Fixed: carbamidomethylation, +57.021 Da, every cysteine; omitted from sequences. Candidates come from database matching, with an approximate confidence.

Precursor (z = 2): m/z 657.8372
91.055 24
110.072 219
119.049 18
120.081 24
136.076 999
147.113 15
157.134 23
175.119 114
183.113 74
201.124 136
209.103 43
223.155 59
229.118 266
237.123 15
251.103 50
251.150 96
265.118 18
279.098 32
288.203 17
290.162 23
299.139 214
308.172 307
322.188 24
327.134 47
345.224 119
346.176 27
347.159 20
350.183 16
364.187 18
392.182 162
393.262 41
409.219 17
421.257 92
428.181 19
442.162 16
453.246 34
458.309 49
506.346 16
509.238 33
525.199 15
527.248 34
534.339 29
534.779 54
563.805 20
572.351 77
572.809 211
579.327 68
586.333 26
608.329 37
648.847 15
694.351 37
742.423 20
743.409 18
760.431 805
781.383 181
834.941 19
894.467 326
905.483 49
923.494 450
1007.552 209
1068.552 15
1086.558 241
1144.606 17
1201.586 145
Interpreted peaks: imm. Y 136.08, y1 175.12, a2 201.12, b2 229.12, int(YT-CO) 237.12, int(DY-CO) 251.10, int(YT) 265.12, int(DY) 279.10, y2 288.20, int(YY-CO) 299.14, int(YY) 327.13, y3 345.22, a3 364.19, b3 392.18, int(YYT) 428.18, int(DYY) 442.16, y8-H2O^2 453.25, y4 458.31, y9-H2O^2 534.78, y5 572.35, y7-H2O 742.42, y7-NH3 743.41, y7 760.43, y8-H2O 905.48, y8 923.49, y9-H2O 1068.55, y9 1086.56, y10 1201.59
Peptide candidates:
  LDYYTSNIGLR, 99%
Modified residues: none
Formula: C59H91N15O19
Theoretical neutral mass: 1313.6616 Da
Mass error: -1.3 ppm
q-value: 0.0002
Residues whose order the peaks leave open: T5-S6
Another precursor seems to contribute: VAHLLSDAVFSR [z=2] - b3 308.17, y3 409.22, b4 421.26, b5 534.34, y5 579.33, y6 694.35, y7 781.38, y8 894.47, y9 1007.55, y10 1144.61

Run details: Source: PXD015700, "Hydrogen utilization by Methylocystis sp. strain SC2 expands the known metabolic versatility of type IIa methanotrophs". Sampled organism(s): Methylocystis hydrogenophila. Conditions of this sample: strain: SC2; material: cells. The peptides result from digestion with trypsin. Mass spectrometer: Q Exactive.